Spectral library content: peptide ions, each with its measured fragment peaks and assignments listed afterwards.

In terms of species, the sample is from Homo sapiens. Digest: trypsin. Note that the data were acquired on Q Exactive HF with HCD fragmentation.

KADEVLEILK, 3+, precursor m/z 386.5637
101.107 58 a1
102.055 268 imm E
120.081 56
129.102 796 y1-H2O
130.086 467 y1-NH3
136.075 101
143.118 78
147.113 999 y1
155.118 72
159.091 54
170.060 66
172.144 82 a2
173.128 215
175.119 130
183.112 86 b2-NH3
183.149 124
187.071 66 internal AD
195.113 77
197.129 129
199.144 66
199.180 177 internal IL-CO
200.139 81 b2
201.123 58
215.139 535 internal LE-CO
225.122 55 internal LE-H2O
227.175 59 internal IL
231.621 68
242.186 135 y2-H2O
243.134 865 internal LE
245.076 74 internal DE
249.139 52
260.196 874 y2
269.160 117
272.167 52
297.155 110 b3-H2O
298.139 62 b3-NH3
310.139 64
310.176 67
311.170 68
315.166 284 b3
316.114 112 internal ADE
344.144 92 internal DEV
356.217 254 internal LEI
373.280 395 y3
381.177 107
398.204 105
399.191 57
408.187 66
415.182 54 internal ADEV
416.215 142 a4
426.198 294 b4-H2O
427.186 80 b4-NH3
444.208 678 b4
484.313 367 y4-H2O
497.270 63
502.323 762 y4
515.283 333 a5
525.266 192 b5-H2O
532.328 49
543.275 740 b5
545.304 50
572.307 63
615.407 564 y5
656.362 76 b6
Confidence in the match: 99%